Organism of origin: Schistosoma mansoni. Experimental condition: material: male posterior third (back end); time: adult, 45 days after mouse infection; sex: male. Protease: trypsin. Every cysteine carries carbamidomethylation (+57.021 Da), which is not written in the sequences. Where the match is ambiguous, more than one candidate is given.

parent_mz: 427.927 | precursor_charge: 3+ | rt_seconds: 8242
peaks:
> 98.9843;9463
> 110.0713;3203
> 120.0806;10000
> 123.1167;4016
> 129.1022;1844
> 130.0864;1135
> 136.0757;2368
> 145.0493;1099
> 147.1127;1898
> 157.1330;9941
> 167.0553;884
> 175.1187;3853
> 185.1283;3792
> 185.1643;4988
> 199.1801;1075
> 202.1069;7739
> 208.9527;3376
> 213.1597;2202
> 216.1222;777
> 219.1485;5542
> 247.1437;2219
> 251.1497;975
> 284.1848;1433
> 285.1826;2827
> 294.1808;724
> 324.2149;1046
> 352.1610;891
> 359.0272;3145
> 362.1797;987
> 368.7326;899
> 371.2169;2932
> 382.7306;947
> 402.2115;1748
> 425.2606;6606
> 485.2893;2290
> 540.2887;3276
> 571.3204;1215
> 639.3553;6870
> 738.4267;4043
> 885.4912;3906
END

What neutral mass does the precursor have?
A neutral mass of 1280.759 Da follows from (m/z − 1.00728) × 3.

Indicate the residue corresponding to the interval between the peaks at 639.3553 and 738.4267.
The gap is 99.0714, which matches valine (V), residue mass 99.0684.

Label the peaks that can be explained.
imm H (110.0713), imm F (120.0806), a2 (157.1330), y1 (175.1187), b2 (185.1283), LV-CO internal (185.1643), LV internal (213.1597), VF-CO internal (219.1485), VF internal (247.1437), HI internal (251.1497), VDH internal (352.1610), y3 (425.2606), y4 (540.2887), y5 (639.3553), y6 (738.4267), y7 (885.4912)

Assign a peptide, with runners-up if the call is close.
ALLVFVVDHIR, near certain

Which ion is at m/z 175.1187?
It is y1 at m/z 175.1187: the last residue (R), charge 1+.

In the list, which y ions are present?
y1, y3, y4, y5, y6 and y7.

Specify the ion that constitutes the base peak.
m/z 120.0806, ion imm F, the immonium ion of phenylalanine.

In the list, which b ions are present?
b2.